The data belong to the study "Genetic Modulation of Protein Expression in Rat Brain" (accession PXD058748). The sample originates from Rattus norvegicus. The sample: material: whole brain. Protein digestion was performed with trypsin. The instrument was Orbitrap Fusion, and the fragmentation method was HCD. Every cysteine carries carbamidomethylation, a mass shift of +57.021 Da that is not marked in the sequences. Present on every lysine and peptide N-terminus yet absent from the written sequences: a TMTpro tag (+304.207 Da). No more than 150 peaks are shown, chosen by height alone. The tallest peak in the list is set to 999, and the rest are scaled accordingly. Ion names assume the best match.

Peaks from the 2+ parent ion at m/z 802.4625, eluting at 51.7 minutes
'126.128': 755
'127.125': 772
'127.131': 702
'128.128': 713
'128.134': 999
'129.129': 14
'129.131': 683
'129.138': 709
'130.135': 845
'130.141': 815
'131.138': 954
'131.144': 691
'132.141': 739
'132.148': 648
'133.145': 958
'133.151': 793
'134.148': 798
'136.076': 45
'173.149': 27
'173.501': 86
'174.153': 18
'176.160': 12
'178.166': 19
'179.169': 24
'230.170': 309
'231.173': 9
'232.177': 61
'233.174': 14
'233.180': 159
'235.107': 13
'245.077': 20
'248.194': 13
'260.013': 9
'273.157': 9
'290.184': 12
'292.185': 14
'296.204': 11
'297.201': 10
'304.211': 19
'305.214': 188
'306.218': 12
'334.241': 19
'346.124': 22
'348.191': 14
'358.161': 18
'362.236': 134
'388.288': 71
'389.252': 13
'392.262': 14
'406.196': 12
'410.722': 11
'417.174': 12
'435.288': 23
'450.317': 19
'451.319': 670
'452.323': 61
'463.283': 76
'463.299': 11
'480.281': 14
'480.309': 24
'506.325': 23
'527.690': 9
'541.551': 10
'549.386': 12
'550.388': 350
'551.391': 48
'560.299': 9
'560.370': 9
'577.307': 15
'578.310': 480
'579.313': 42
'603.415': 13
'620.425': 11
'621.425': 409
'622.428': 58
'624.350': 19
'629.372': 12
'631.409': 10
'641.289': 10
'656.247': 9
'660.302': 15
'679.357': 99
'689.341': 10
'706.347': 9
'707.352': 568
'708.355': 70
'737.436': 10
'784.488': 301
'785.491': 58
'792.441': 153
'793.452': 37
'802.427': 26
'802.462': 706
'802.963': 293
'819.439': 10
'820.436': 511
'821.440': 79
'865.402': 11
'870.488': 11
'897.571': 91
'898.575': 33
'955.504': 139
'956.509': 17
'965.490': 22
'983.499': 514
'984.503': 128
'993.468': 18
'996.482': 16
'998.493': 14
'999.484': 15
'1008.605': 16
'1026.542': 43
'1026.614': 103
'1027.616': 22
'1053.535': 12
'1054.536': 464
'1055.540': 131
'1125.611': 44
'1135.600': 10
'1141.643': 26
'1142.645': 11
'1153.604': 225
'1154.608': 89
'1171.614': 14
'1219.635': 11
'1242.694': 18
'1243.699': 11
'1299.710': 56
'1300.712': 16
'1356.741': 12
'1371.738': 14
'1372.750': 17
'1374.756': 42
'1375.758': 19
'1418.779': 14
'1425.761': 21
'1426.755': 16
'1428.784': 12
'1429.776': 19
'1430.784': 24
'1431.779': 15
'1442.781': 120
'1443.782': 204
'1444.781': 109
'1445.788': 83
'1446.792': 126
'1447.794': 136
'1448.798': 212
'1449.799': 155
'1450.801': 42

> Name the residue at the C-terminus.
It is lysine (K).

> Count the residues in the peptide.
Residue count: 9.

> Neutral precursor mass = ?
The m/z less the proton mass (1.00728), all multiplied by 2, is 1602.910 Da.

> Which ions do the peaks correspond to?
451.32: y1 +K
550.39: y2 +V
621.43: y3 +A
784.49: y4 +Y
897.57: y5 +L
1026.61: y6 +E
1141.64: y7 +D
1242.69: y8 +T
362.24: b1 +G
463.28: b2 +T
578.31: b3 +D
707.35: b4 +E
820.44: b5 +L
983.50: b6 +Y
1054.54: b7 +A
1153.60: b8 +V
603.42: y3-H2O
1008.61: y6-H2O
560.30: b3-H2O
689.34: b4-H2O
965.49: b6-H2O
1135.60: b8-H2O
334.24: a1
435.29: a2
679.36: a4
792.44: a5
955.50: a6
1026.54: a7
1125.61: a8
802.46: parent++
235.11: YA internal
245.08: DE internal
346.12: TDE internal
348.19: LYA internal
358.16: DEL internal
406.20: ELY internal
136.08: immonium Y
305.21: intact tag
126.13: tag reporter
127.13: tag reporter
127.13: tag reporter
128.13: tag reporter
128.13: tag reporter
129.13: tag reporter
129.13: tag reporter
129.14: tag reporter
130.14: tag reporter
130.14: tag reporter
131.14: tag reporter
131.14: tag reporter
132.14: tag reporter
132.15: tag reporter
133.15: tag reporter
133.15: tag reporter
134.15: tag reporter
306.22: intact tag M+1
452.32: y1 M+1
551.39: y2 M+1
579.31: b3 M+1
622.43: y3 M+1
708.36: b4 M+1
785.49: y4 M+1
802.96: parent++ M+1
821.44: b5 M+1
898.58: y5 M+1
956.51: a6 M+1
984.50: b6 M+1
1027.62: y6 M+1
1055.54: b7 M+1
1142.65: y7 M+1
1154.61: b8 M+1
1243.70: y8 M+1

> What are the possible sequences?
GTDELYAVK - almost certain

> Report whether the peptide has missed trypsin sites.
Count: 0.

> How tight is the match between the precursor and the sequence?
Calculated m/z 802.4630 implies an error of -0.6 ppm.

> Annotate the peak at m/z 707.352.
You are looking at b4 at m/z 707.352, which corresponds to the first 4 residues (GTDE), charge 1+.

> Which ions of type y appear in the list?
y1, y2, y3, y4, y5, y6, y7 and y8.